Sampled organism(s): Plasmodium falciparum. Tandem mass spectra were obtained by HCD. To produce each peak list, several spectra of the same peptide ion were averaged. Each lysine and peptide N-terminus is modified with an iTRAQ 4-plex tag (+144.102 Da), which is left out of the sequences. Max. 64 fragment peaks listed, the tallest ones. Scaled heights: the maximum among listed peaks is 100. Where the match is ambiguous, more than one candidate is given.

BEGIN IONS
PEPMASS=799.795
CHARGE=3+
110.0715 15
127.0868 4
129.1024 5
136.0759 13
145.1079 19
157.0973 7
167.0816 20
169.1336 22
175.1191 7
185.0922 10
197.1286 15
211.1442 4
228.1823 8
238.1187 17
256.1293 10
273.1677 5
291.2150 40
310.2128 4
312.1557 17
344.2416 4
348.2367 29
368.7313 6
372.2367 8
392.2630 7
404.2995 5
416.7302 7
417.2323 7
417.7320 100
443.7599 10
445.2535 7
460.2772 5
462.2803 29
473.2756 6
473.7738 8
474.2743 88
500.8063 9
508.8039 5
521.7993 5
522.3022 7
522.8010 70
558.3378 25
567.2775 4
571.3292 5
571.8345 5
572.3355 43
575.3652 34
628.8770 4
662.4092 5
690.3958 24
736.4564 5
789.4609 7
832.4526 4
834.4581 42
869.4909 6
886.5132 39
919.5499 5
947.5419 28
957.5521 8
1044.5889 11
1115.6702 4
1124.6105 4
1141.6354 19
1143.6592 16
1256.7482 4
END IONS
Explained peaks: y1+ +K at 291.2150 | y2+ +G at 348.2367 | y3+ +N at 462.2803 | y4+ +L at 575.3652 | y5+ +D at 690.3958 | y6+ +V at 789.4609 | y7+ +P at 886.5132 | y7++ at 443.7599 | y8+ +A at 957.5521 | y10+ +PS at 1141.6354 | b4+ at 662.4092 | b6+ +GD at 834.4581 | b6++ at 417.7320 | b7+ +L at 947.5419 | b7++ at 474.2743 | b8+ +P at 1044.5889 | b8++ at 522.8010 | b9+ +V at 1143.6592 | b9++ at 572.3355 | b10+ +I at 1256.7482 | b10++ at 628.8770 | y3-NH3+ at 445.2535 | y4-NH3+ at 558.3378 | y7-NH3+ at 869.4909 | y10-NH3+ at 1124.6105 | a7+ at 919.5499 | a9+ at 1115.6702 | internal-PS-CO at 157.0973 | internal-PS-H2O at 167.0816 | internal-PV-CO at 169.1336 | internal-PS at 185.0922 | internal-PV at 197.1286 | internal-LP at 211.1442 | internal-PSA-H2O at 238.1187 | internal-PSA at 256.1293 | internal-LPV at 310.2128 | internal-PVD at 312.1557 | internal-PSAPVD at 567.2775 | intact tag at 145.1079
Peptide: SASKGDLPVIPSAPVDLNGK [0.99]
Chemical formula: C98[13C]9H181N26[15N]3O32; Calculated monoisotopic mass: 2396.3640 Da; Cleavages seen: 14 of 19; Residues the ladder does not order: S1-K4, G5-D6, P11-S12